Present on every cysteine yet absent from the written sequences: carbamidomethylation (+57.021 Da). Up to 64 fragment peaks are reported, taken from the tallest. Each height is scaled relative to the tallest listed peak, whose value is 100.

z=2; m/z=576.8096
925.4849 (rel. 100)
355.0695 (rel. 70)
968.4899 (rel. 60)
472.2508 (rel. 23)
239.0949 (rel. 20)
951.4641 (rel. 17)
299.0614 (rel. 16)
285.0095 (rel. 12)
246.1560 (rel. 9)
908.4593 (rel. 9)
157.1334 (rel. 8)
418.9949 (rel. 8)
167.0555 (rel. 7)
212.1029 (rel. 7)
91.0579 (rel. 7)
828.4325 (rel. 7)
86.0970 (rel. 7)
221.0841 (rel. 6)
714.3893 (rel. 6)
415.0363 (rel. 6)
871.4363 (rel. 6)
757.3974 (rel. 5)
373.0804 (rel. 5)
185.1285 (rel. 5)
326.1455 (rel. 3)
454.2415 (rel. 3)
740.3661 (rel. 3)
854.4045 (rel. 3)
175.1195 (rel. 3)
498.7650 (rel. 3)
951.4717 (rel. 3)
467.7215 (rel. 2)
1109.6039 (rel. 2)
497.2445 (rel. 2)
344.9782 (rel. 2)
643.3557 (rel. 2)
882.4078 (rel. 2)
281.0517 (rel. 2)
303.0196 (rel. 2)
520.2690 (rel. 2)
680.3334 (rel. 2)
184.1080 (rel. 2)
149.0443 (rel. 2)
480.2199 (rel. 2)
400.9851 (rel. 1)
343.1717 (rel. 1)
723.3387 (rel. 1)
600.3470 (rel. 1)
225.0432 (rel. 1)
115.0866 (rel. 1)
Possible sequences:
- LAPNNK[Carbamyl]PEAR (prob. 0.85)
- another sequence or form (prob. 0.15)
Elemental formula: C48H81N17O16; Matched intensity: 34%; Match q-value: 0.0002; Precursor neutral mass: 1151.605 Da; Residues whose order the peaks leave open: P7-E8
Annotation:
175.1195 → y1
246.1560 → y2
472.2508 → y4
643.3557 → y5
757.3974 → y6
871.4363 → y7
968.4899 → y8
520.2690 → y9(2+)
185.1285 → b2
454.2415 → b8(2+)
740.3661 → y6-NH3
854.4045 → y7-NH3
951.4641 → y8-NH3
157.1334 → a2
326.1455 → PNN internal
497.2445 → PNNK[Carbamyl] internal
723.3387 → PNNK[Carbamyl]PE internal
86.0970 → Imm-L/I

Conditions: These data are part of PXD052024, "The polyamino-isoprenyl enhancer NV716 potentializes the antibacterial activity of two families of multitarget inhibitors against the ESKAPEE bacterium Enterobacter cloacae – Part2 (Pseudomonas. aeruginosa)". Source organism: Pseudomonas aeruginosa BWHPSA046. Experimental condition: strain: PAO1; material: total cell lysate; extract: streptavidin enrichment of desthiobiotin-clicked proteins. Proteolytic enzyme: trypsin. Instrument of acquisition: Q Exactive Plus. Multiply charged fragments may be listed at their singly charged m/z, since the data were charge-deconvoluted.